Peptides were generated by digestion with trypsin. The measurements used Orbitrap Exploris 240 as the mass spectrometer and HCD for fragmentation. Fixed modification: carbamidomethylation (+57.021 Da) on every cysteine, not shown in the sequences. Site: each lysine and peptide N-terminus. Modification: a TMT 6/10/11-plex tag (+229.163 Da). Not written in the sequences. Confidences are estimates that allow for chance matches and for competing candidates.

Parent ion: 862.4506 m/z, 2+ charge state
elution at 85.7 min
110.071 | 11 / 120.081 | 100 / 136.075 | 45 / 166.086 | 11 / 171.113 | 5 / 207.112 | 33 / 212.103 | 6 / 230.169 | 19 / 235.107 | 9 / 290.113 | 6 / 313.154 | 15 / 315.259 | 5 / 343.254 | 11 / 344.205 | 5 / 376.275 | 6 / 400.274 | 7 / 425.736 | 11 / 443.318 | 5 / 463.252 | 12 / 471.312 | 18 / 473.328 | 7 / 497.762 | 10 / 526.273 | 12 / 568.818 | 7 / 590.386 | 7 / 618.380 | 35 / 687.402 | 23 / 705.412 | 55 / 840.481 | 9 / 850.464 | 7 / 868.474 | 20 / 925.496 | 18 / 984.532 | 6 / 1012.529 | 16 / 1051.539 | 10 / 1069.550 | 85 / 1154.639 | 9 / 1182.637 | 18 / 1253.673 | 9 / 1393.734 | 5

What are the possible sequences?
1. IGAFSYGSGLAASFF (99%)

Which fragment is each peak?
imm F (120.081), imm Y (136.075), y1+ (166.086), internal GL (171.113), internal FS-CO (207.112), intact tag (230.169), internal FS (235.107), y2+ (313.154), a1+ (315.259), b1+ (343.254), b2+ (400.274), a3+ (443.318), b3+ (471.312), a4+ (590.386), b4+ (618.380), b5-H2O+ (687.402), b5+ (705.412), a6+ (840.481), b6-H2O+ (850.464), b6+ (868.474), b7+ (925.496), a8+ (984.532), b8+ (1012.529), b9-H2O+ (1051.539), b9+ (1069.550), a10+ (1154.639), b10+ (1182.637), b11+ (1253.673), b13-H2O+ (1393.734)

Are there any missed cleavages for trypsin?
The peptide contains none.

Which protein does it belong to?
Hydroxymethylglutaryl-CoA synthase, mitochondrial (Hmgcs2, P54869), residues 407 to 421.

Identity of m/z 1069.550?
Ion: b9+. m/z: 1069.550. Corresponds to the first 9 residues (IGAFSYGSG), charge 1+.

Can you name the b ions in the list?
b1, b2, b3, b4, b5, b6, b7, b8, b9, b10 and b11.